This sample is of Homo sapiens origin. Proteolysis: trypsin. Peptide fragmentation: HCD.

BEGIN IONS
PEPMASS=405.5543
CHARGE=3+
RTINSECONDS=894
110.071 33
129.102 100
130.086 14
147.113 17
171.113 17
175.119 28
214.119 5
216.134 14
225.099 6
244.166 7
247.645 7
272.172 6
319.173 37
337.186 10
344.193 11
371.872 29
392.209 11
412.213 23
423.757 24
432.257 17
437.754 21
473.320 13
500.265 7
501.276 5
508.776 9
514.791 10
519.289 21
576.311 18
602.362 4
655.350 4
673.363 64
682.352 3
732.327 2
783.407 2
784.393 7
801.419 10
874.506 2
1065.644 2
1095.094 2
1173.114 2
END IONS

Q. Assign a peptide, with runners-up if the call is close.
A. TPSKQPGSIGSR, 0.99

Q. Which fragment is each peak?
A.
171.113: a2+
175.119: y1+
216.134: internal SK
319.173: y3+
337.186: y7++
344.193: internal SKQ
371.872: y11+++
432.257: y4+
500.265: y10-NH3++
501.276: y5-H2O+
508.776: y10++
519.289: y5+
576.311: y6+
655.350: y7-H2O+
673.363: y7+
783.407: b8+
784.393: y8-NH3+
801.419: y8+